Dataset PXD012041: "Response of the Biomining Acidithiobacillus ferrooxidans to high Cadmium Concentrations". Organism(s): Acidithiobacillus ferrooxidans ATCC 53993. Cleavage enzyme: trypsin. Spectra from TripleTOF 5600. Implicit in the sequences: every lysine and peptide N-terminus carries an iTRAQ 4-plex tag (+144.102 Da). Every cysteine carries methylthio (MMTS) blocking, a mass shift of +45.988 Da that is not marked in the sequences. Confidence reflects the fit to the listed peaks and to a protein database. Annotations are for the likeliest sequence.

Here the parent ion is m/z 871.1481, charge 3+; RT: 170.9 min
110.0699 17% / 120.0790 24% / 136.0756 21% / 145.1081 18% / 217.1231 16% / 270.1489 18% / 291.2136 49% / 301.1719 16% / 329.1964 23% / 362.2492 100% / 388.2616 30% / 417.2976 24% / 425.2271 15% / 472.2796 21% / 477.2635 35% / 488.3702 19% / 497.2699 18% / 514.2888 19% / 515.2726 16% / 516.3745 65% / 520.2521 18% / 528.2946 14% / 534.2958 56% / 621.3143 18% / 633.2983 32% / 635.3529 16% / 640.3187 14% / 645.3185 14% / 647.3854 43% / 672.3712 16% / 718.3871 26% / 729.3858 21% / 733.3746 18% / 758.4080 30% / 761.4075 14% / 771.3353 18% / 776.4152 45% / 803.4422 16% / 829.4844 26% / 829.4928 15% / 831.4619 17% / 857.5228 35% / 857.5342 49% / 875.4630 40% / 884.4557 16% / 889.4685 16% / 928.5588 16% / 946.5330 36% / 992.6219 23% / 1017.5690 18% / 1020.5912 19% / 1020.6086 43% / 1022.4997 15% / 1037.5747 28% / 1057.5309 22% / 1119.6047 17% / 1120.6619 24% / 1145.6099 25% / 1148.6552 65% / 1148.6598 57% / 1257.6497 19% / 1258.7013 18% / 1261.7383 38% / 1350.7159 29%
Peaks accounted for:
- 291.2136: y1 +K
- 362.2492: y2 +A
- 534.2958: y4 +GD
- 647.3854: y5 +L
- 776.4152: y6 +E
- 946.5330: y8 +AV
- 1350.7159: y11 +FEQ
- 417.2976: b1 +K
- 516.3745: b2 +V
- 857.5342: b5 +PPF
- 1020.6086: b6 +Y
- 1148.6598: b7 +Q
- 1261.7383: b8 +I
- 758.4080: y6-H2O
- 488.3702: a2
- 1120.6619: a7
- 633.2983: int. PPFYQ
- 120.0790: immonium F
- 136.0756: immonium Y
- 145.1081: intact tag
First choice: KVPPFYQIFEQAVELGDAK
Reliability: confident
Alternative assignments: none in contention
Molecular formula: C115[13C]9H191N26[15N]3O32
Backbone bonds with an ion: 12 of 18
Protein match: Peroxiredoxin (DN052_09340, A0A2W1KH38)
Protein's organism: Acidithiobacillus ferrooxidans
Measured neutral mass: 2610.422 Da
Residues whose order the peaks leave open: P3-F5, F9-Q11, A12-V13, G16-D17